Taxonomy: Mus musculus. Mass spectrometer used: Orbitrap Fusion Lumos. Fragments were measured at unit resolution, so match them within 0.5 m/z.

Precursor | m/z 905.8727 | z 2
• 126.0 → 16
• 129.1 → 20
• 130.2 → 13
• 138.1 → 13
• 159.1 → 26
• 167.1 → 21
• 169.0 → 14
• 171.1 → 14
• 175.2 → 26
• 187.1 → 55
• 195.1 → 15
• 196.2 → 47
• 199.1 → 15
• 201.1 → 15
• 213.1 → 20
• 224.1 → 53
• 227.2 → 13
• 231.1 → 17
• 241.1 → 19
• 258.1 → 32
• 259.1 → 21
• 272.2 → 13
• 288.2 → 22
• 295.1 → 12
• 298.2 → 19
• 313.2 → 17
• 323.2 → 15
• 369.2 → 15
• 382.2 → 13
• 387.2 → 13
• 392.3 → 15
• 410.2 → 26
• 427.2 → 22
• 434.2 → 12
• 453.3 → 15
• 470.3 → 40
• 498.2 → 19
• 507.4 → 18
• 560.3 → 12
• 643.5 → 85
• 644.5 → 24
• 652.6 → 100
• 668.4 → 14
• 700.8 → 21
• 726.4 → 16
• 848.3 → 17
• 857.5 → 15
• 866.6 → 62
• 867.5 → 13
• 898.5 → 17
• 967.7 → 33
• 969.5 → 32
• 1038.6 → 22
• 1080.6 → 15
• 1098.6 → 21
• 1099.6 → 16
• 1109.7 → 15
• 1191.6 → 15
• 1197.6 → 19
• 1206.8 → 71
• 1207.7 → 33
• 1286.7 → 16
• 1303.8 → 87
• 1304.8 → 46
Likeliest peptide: unassigned
Measured neutral mass: 1809.731 Da